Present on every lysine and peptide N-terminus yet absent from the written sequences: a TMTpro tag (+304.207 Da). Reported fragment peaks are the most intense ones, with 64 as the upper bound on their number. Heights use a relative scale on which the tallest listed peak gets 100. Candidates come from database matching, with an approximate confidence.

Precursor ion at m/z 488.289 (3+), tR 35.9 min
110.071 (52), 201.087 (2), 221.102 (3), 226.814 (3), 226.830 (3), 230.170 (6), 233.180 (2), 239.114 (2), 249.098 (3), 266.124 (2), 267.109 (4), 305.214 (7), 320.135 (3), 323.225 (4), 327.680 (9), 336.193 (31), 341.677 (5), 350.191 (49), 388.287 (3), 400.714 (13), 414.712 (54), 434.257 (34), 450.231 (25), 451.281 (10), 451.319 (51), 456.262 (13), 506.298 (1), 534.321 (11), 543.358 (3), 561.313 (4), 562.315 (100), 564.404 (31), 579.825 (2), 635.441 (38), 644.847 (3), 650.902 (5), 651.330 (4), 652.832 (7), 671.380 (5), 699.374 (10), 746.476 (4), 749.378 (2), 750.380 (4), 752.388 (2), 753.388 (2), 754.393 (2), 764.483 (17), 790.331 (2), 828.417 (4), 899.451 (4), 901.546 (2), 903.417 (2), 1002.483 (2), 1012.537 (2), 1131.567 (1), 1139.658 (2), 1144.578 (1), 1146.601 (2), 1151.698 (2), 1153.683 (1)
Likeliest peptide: EQHEALK, 99%
Formula: C52[13C]14H109N13[15N]4O19; Calculated mass: 1461.8437 Da; Matched intensity: 77%; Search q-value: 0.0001; Order not shown by the fragments: none
Ions assigned: 110.071 -> Imm-H, 201.087 -> int EA, 239.114 -> int HE-CO, 249.098 -> int HE-H2O, 266.124 -> int QH, 267.109 -> int HE, 305.214 -> intact tag, 341.677 -> b3-NH3(2+), 350.191 -> b3(2+), 414.712 -> b4(2+), 434.257 -> b1, 450.231 -> b5(2+), 451.319 -> y1, 506.298 -> y6-H2O(2+), 534.321 -> a2, 562.315 -> b2, 564.404 -> y2, 635.441 -> y3, 671.380 -> a3, 699.374 -> b3, 746.476 -> y4-H2O, 764.483 -> y4, 828.417 -> b4, 899.451 -> b5, 901.546 -> y5, 1012.537 -> b6

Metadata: Enzyme used for proteolysis: trypsin. The instrument was Orbitrap Fusion Lumos.